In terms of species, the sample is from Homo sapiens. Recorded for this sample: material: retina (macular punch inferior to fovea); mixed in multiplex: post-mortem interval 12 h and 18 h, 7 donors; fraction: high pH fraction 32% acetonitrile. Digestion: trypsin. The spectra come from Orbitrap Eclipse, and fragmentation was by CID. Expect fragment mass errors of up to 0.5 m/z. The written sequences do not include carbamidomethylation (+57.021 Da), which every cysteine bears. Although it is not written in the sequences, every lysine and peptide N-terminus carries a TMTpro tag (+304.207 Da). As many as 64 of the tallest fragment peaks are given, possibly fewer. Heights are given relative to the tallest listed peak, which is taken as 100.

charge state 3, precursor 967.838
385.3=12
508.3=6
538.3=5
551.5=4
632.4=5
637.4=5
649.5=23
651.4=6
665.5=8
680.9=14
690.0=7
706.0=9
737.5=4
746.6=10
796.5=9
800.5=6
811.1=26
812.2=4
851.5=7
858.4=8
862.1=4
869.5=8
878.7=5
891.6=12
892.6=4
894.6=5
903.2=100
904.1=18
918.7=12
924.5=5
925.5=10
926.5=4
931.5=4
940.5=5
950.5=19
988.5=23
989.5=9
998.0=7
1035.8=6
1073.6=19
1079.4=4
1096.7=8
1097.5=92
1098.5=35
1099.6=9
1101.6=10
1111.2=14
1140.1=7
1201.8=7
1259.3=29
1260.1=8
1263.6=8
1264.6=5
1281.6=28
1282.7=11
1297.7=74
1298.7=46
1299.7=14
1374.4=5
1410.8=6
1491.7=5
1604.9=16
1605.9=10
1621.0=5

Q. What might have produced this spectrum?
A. VNFMEGDPSPLLPVLGMYHDPLR - 99%

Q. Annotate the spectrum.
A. 385.3 y3; 551.5 y9(2+); 649.5 y11(2+); 665.5 b3; 706.0 y12(2+); 737.5 b11-18(2+); 746.6 b11(2+) or y20(3+); 796.5 b4; 800.5 y6; 811.1 y14(2+); 851.5 b13(2+); 903.2 y16(2+); 925.5 b5; 926.5 b5+i; 931.5 y7; 988.5 y8; 989.5 y8+i; 1097.5 b7; 1098.5 b7+i; 1101.6 y9; 1201.8 b19(2+); 1259.3 b20(2+); 1263.6 b9-18; 1281.6 b9; 1282.7 b9+i; 1297.7 y11; 1298.7 y11+i; 1410.8 y12; 1491.7 b11; 1604.9 b12; 1605.9 b12+i; 1621.0 y14

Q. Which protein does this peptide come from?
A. Potassium voltage-gated channel subfamily B member 1 (KCNB1, Q14721), residues 674 to 696.

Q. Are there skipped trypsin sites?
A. No.

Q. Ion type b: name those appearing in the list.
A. b3, b4, b5, b7, b9, b11, b12, b13, b19 and b20.

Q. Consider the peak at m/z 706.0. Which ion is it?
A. Peak at m/z 706.0, assigned y12(2+): the last 12 residues (LPVLGMYHDPLR), charge 2+.